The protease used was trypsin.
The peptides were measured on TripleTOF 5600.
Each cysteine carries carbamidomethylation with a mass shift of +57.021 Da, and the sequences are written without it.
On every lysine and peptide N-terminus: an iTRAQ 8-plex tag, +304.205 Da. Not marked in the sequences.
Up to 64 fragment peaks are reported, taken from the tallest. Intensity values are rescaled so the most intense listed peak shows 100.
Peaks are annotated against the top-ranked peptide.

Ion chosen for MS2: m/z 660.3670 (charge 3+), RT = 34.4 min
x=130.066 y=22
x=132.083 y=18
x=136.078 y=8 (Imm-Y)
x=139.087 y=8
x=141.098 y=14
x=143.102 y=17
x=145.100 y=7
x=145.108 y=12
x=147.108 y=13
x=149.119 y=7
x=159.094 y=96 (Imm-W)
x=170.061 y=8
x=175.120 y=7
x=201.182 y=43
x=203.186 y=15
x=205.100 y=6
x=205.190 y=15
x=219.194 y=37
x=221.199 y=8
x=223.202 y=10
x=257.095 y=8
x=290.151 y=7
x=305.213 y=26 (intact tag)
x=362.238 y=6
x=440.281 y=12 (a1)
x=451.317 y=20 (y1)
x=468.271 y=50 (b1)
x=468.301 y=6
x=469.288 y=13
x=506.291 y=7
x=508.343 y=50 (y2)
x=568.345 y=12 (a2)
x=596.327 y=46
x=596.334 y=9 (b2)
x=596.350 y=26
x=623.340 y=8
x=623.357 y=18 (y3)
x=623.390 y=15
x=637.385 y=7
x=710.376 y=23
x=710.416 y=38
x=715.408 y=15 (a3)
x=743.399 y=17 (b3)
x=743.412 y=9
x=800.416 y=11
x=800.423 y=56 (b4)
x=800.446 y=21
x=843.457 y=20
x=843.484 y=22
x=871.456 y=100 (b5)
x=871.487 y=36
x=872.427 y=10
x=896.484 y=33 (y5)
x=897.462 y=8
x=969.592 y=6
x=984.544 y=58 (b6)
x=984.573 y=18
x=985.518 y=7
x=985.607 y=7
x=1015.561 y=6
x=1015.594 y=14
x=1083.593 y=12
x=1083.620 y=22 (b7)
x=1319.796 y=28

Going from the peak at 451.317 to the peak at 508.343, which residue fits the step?
Spacing 57.026 -> glycine (G), residue mass 57.021.

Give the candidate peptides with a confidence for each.
YQFGALVWSDGK
Confidence: 0.99